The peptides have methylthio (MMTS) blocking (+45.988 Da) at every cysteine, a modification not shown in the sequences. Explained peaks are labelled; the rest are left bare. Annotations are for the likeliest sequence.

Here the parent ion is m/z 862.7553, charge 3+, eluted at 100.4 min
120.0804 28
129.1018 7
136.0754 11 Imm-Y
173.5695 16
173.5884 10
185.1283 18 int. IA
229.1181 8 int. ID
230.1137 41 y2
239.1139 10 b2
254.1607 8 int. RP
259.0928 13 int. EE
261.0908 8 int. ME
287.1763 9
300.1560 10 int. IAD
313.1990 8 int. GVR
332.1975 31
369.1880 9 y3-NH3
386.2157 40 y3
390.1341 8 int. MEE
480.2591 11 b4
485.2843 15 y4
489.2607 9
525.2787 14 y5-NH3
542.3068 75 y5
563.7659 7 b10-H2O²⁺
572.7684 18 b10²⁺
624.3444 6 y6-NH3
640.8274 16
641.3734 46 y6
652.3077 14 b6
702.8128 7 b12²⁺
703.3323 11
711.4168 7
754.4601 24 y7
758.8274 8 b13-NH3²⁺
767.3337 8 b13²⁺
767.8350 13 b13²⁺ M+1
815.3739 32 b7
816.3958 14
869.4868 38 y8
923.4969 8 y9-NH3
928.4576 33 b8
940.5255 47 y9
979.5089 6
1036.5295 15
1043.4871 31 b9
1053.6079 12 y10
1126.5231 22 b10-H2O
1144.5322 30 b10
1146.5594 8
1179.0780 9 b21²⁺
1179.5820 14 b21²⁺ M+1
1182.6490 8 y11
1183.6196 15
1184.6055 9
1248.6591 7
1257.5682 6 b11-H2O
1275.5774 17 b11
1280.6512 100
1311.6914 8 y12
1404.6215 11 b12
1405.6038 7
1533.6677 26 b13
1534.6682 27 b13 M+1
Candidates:
- HTIQGDYIDTMEEIADLVGVRPN	99%
Elemental formula: C111H176N30O39S; Calculated mass: 2585.2432 Da; Source protein: Flavin-containing monooxygenase 5 (Fmo5, P97872); Protein's organism: Mus musculus; Measured neutral mass: 2585.244 Da; Residues whose order the peaks leave open: H1-T2, I3-Q4, G5-D6, P22-N23

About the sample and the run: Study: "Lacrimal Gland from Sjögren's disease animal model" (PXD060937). Source species: Mus musculus. The sample: material: lacrimal gland; strain: BALB/c; health: healthy control; time: 38 weeks of age; extract: urea lysate, S-Trap tryptic digest. Protease used: trypsin. The mass spectrometer used was Orbitrap Fusion ETD, with HCD as the fragmentation method.